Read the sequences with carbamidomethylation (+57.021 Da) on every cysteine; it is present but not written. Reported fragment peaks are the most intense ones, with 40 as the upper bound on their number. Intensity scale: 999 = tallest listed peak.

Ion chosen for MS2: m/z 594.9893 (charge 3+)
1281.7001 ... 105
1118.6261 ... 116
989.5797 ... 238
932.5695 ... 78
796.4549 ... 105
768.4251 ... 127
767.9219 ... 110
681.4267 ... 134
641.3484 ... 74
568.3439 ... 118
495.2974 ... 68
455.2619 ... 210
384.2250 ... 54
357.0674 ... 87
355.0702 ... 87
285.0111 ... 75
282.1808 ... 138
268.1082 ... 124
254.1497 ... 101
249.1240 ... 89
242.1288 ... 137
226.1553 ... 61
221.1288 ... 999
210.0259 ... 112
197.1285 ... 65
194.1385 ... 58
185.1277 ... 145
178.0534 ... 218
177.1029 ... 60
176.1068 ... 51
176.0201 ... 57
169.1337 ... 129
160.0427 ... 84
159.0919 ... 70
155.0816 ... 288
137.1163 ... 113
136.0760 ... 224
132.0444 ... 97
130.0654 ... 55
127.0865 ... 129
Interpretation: TFGPVYEGK(+8)DLIAQAR(+10) (confidence 99%)
Elemental formula: C68[13C]12H125N15[15N]6O24
Theoretical neutral mass: 1781.9431 Da
Mass error: +1.7 ppm
Matched intensity: 70%
Bond coverage: 11 of 15
From protein: ATP-dependent RNA helicase DDX50 (DDX50, Q9BQ39)
Protein's organism: Homo sapiens
Annotated peaks: 127.0865 -> GP-CO internal, 136.0760 -> immonium Y, 155.0816 -> GP internal, 169.1337 -> PV-CO internal, 185.1277 -> y1, 194.1385 -> GK(+8) internal, 197.1285 -> PV internal, 221.1288 -> a2, 249.1240 -> b2, 254.1497 -> GPV internal, 384.2250 -> y3, 455.2619 -> y4, 495.2974 -> y9++, 568.3439 -> y5, 641.3484 -> y11++, 681.4267 -> y6, 767.9219 -> y14++, 768.4251 -> y14++ isotope, 796.4549 -> y7, 932.5695 -> y8, 989.5797 -> y9, 1118.6261 -> y10, 1281.7001 -> y11

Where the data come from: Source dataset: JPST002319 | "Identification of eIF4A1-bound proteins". The sample under study is from Homo sapiens. Conditions of this sample: strain: HEK293; material: cells; extract: streptavidin pulldown; silac mix: light naive cells vs heavy SBP-tagged eIF4A1-expressing cells. The protease used was trypsin. Tandem mass spectra were obtained on Q Exactive.